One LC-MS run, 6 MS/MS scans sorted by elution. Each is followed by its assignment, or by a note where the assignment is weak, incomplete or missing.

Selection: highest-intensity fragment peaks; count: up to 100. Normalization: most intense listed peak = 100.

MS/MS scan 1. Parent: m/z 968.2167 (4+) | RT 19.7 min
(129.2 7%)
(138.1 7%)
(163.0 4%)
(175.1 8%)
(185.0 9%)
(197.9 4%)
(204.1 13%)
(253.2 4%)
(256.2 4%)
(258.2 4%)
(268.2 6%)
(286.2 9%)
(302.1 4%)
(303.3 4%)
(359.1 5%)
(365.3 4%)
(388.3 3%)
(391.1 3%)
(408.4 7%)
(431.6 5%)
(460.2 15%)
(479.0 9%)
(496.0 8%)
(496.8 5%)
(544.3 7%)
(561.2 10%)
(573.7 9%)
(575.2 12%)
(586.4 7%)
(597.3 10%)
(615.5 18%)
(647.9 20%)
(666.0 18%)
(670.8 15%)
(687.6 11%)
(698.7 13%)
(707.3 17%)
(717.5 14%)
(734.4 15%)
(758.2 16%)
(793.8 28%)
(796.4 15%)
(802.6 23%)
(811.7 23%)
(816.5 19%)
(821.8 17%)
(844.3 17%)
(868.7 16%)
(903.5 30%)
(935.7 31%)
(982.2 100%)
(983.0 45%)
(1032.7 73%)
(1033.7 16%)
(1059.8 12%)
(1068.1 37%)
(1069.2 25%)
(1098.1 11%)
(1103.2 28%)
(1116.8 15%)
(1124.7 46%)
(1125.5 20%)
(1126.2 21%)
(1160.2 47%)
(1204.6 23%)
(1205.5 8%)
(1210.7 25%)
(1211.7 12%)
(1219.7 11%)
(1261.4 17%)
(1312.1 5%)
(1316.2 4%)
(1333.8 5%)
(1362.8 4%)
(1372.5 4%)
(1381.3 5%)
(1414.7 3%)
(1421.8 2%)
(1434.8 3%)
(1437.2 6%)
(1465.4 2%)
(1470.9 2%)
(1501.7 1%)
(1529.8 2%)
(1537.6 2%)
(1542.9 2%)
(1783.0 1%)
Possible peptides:
1) AQRPSTTTTTTTTTTALATPAGCSSKQPTADTEASEQR at M+1 [0.75]
2) AQ[Deamidated]RPSTTTTTTTTTTALATPAGCSSKQPTADTEASEQR [0.05]
Fragment assignments (first sequence): 175.1 [y1] | 286.2 [y2-NH3] | 573.7 [b11++] | 811.7 [b16++] | 903.5 [b18++] | 935.7 [y8] | 982.2 [y19++] | 1032.7 [y20++] | 1068.1 [y21++] | 1124.7 [y22++] | 1160.2 [y23++] | 1204.6 [y11] | 1205.5 [y11 M+1] | 1210.7 [y24++] | 1219.7 [a12] | 1261.4 [y25++] | 1312.1 [y26++] | 1421.8 [a14]

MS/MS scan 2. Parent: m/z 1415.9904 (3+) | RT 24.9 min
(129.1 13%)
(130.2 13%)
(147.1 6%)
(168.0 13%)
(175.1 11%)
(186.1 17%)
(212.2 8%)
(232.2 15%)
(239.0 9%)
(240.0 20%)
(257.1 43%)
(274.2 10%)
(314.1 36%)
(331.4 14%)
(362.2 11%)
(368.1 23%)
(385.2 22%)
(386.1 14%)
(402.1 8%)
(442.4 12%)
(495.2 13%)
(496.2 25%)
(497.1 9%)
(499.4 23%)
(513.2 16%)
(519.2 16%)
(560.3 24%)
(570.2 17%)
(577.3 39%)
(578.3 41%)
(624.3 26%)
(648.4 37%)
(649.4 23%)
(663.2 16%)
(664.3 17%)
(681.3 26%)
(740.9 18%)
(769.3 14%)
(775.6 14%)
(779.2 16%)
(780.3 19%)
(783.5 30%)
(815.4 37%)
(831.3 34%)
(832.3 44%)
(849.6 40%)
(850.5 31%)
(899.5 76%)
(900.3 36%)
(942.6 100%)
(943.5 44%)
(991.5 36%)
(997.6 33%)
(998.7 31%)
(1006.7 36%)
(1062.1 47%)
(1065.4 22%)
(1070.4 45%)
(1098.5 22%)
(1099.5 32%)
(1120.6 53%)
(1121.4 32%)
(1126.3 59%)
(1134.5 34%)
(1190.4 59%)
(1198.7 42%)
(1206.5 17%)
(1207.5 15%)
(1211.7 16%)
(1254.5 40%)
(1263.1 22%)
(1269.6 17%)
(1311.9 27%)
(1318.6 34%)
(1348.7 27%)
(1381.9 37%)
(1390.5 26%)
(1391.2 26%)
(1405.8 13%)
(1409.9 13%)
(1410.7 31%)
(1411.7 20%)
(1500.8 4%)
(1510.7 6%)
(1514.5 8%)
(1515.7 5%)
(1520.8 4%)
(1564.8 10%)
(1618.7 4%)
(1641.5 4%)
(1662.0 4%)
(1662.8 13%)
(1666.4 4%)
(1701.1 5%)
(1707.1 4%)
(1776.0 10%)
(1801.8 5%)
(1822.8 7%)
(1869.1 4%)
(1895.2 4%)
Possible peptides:
1) GQQQQQQQQQQQQQQQQQQGQ[Deamidated]GPLSHTYYMAGGTSQK [0.20]
2) GQQQQQQQQQQQQQQQQQQ[Deamidated]GQGPLSHTYYMAGGTSQK [0.15]
3) GQQQQQQQQQQQQQQQQQQGQGPLSHTYYMAGGTSQ[Deamidated]K [0.10]
Same sequence; the site is what is uncertain.
Fragment assignments (first sequence): 129.1 [y1-H2O] | 147.1 [y1] | 168.0 [b2-H2O] | 186.1 [b2] | 232.2 [y4++] | 257.1 [y2-H2O] | 314.1 [b3] | 362.2 [y3] | 442.4 [b4] | 560.3 [y6-NH3] | 570.2 [b5] | 577.3 [y6] | 648.4 [y7] | 681.3 [b6-NH3] | 779.2 [y8] | 849.6 [y16++] | 942.6 [y9 or y18++] | 1006.7 [y19++] | 1065.4 [b9-NH3] | 1070.4 [y20++] | 1098.5 [y29+++] | 1134.5 [y21++] | 1198.7 [y22++] | 1206.5 [y11] | 1207.5 [y11 M+1] | 1311.9 [y34+++] | 1390.5 [y25++] | 1520.8 [b26++] | 1822.8 [a15]

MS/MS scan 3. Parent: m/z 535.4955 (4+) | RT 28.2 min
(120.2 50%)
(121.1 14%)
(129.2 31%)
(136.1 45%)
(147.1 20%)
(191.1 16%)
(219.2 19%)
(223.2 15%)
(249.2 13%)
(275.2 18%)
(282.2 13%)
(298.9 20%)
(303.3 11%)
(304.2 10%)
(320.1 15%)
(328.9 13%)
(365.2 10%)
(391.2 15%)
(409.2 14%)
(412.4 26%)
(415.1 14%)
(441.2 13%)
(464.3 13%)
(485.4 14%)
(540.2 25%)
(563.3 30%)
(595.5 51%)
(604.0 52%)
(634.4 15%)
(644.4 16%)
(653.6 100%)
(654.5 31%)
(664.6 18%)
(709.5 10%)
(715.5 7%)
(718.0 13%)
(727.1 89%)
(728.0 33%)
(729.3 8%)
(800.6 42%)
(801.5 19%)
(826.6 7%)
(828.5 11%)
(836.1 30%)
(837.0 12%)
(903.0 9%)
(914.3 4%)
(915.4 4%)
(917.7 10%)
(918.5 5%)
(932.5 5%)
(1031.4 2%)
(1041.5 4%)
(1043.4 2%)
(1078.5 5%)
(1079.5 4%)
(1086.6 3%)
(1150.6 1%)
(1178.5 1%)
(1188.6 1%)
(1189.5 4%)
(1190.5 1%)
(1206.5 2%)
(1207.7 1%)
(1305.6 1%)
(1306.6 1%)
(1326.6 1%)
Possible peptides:
1) MSSYAFFVQTC[Trioxidation]REEHKK [0.85]
Chemical formula: C92H139N25O30S2
Fragment assignments: 120.2 [Imm-F] | 129.2 [y1-H2O] | 136.1 [Imm-Y] | 147.1 [y1] | 191.1 [a2] | 219.2 [b2] | 275.2 [y2] | 412.4 [y3] | 441.2 [a4] | 540.2 [b5] | 604.0 [y9++] | 644.4 [y10-H2O++] | 653.6 [y10++] | 718.0 [y11-H2O++] | 727.1 [y11++] | 800.6 [y12++] | 826.6 [y6] | 836.1 [y13++] | 915.4 [b8-H2O] | 917.7 [y14++] | 1043.4 [b9-H2O] | 1078.5 [y8] | 1079.5 [y8 M+1] | 1189.5 [y9-NH3] | 1190.5 [y9-NH3 M+1] | 1206.5 [y9] | 1207.7 [y9 M+1] | 1305.6 [y10]

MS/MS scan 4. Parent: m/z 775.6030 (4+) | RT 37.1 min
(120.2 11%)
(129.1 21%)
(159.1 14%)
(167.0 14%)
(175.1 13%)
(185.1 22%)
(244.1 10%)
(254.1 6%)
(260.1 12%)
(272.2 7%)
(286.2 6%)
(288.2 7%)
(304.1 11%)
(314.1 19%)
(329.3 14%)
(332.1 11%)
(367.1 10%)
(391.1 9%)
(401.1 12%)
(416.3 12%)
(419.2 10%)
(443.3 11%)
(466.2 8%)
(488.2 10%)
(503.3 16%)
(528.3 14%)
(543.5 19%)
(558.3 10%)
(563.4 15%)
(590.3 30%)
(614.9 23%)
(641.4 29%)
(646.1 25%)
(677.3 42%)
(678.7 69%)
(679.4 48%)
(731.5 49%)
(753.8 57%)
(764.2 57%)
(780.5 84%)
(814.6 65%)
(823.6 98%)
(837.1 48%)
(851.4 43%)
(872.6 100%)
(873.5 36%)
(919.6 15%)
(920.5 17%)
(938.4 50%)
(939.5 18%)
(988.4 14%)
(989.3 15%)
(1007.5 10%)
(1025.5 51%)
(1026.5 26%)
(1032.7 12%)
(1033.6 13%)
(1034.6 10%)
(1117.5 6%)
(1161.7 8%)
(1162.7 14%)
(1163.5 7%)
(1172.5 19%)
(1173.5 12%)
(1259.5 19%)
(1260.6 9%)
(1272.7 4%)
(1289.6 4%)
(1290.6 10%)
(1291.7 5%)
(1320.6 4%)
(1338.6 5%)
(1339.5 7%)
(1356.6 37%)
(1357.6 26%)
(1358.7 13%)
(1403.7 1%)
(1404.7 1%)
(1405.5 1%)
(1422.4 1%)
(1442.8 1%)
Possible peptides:
1) SS[Phospho]PKEELHPTASSQLAPSFSSSSSSSSGPR [0.75]
2) S[Phospho]SPKEELHPTASSQLAPSFSSSSSSSSGPR [0.25]
Same sequence; the site is what is uncertain.
Fragment assignments (first sequence): 120.2 [Imm-F] | 175.1 [y1] | 254.1 [b3-H3PO4] | 272.2 [y2] | 329.3 [y3] | 416.3 [y4] | 503.3 [y5] | 543.5 [b9++] | 558.3 [b15+++] | 590.3 [y6] | 677.3 [y7] | 731.5 [b14-H3PO4++] | 764.2 [y8] | 780.5 [b14++] | 823.6 [b16-H3PO4++] | 837.1 [b15++] | 851.4 [y9 or b7] | 872.6 [b16++] | 938.4 [y10] | 939.5 [y10 M+1] | 988.4 [b8] | 989.3 [b19-H3PO4++] | 1025.5 [y11] | 1026.5 [y11 M+1] | 1032.7 [b20-H3PO4++] | 1172.5 [y12] | 1173.5 [y12 M+1] | 1259.5 [y13] | 1260.6 [y13 M+1] | 1338.6 [y14-H2O] | 1339.5 [y14-NH3] | 1356.6 [y14] | 1357.6 [y14 M+1]

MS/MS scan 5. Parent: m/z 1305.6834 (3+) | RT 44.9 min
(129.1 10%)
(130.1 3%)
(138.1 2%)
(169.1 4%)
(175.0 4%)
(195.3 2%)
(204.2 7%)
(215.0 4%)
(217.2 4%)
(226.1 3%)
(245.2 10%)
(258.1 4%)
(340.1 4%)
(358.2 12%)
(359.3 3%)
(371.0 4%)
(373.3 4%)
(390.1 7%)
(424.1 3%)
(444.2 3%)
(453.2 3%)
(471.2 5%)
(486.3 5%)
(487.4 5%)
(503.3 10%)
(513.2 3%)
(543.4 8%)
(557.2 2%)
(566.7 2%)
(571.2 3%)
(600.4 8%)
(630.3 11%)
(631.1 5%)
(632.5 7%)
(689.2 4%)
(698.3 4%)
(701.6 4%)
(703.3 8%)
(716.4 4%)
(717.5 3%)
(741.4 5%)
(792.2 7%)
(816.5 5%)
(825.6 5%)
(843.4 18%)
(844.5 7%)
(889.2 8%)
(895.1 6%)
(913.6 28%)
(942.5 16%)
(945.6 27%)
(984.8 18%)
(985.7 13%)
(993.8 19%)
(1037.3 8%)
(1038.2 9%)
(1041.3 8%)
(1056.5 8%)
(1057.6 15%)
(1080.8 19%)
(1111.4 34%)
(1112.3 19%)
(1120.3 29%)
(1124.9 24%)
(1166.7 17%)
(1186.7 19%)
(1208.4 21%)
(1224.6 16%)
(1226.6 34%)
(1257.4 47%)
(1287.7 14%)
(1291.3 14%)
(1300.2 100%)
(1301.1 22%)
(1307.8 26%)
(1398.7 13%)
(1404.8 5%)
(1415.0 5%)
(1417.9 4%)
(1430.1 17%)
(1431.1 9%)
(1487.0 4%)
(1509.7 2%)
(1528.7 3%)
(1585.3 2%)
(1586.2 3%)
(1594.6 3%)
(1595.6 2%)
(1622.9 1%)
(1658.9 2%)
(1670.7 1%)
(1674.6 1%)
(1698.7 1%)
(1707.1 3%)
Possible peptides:
1) LMLLEKDVNPGAKEETPGQRPVVTETHQLAELNEK at M+1 [0.45]
2) LMLLEKDVNPGAKEETPGQRPVVTETHQ[Deamidated]LAELNEK [0.30]
3) LMLLEKDVNPGAKEETPGQ[Deamidated]RPVVTETHQLAELNEK [0.10]
Fragment assignments (first sequence): 129.1 [y1-H2O] | 217.2 [a2] | 245.2 [b2] | 258.1 [y2-H2O] | 358.2 [b3] | 359.3 [b3 M+1] | 390.1 [y3] | 453.2 [b4-H2O] | 471.2 [b4] | 486.3 [y4-NH3] | 503.3 [y4] | 600.4 [b5] | 632.5 [y5] | 703.3 [y6] | 816.5 [y7] | 843.4 [b7] | 844.5 [b7 M+1] | 942.5 [b8] | 1056.5 [b9] | 1186.7 [y32+++] | 1300.2 [precursor-NH3+++] | 1430.1 [y26++] | 1487.0 [y27++]

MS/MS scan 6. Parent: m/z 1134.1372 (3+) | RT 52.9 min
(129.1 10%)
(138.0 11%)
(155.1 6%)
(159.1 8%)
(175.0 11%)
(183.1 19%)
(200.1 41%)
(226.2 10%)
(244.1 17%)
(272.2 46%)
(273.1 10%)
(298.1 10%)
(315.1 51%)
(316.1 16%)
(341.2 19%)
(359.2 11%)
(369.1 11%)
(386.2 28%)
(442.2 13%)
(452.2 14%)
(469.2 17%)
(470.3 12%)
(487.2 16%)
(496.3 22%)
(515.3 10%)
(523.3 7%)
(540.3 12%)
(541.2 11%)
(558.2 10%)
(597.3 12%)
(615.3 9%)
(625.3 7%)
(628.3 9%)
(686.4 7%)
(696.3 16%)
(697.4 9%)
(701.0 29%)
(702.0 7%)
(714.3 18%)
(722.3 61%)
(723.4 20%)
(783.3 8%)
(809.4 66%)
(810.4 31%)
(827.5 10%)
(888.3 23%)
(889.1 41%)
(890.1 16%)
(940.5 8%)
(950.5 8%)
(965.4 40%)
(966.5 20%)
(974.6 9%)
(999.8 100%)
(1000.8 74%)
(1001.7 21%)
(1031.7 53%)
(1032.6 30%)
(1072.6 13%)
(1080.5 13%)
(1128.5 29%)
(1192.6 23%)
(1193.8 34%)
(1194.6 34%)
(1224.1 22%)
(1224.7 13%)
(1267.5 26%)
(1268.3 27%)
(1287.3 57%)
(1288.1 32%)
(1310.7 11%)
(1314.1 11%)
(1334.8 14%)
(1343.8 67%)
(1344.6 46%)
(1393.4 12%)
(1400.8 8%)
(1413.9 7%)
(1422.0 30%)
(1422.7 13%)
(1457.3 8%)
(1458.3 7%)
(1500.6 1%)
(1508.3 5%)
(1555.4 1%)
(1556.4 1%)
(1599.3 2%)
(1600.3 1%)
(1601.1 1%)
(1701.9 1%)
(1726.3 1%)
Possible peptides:
1) AQDATAGVLWN[Deamidated]EEDTDEDEDDDGVSPESHPR [0.70]
2) AQDATAGVLWNEEDTDEDEDDDGVSPESHPR at M+1 [0.20]
Deamidation and a 13C precursor both add about 1 Da.
Fragment assignments (first sequence): 159.1 [Imm-W] | 175.0 [y1] | 183.1 [b2-NH3] | 200.1 [b2] | 244.1 [b5++] | 272.2 [y2] | 298.1 [b3-NH3] | 315.1 [b3] | 369.1 [b4-NH3] | 386.2 [b4] | 469.2 [b5-H2O] | 487.2 [b5] | 496.3 [y4] | 540.3 [b6-H2O] | 558.2 [b6] | 597.3 [b7-H2O] | 615.3 [b7] | 625.3 [y5] | 686.4 [a8] | 696.3 [b8-H2O] | 714.3 [b8] | 722.3 [y6] | 723.4 [y6 M+1] | 809.4 [y7] | 810.4 [y7 M+1] | 827.5 [b9] | 950.5 [y17++] | 965.4 [y9] | 966.5 [y9 M+1] | 1072.6 [y19++] | 1080.5 [y10] | 1128.5 [b11] | 1287.3 [y22++] | 1310.7 [y12] | 1343.8 [y23++] | 1393.4 [y24++] | 1422.0 [y25++] | 1508.3 [y27++]

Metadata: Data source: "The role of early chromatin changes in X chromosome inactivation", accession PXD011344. The biological material was derived from Mus musculus. Protease used: trypsin. Instrument used: Orbitrap Fusion. Fragmentation used: HCD. Fragments were measured at unit resolution, so match them within 0.5 m/z.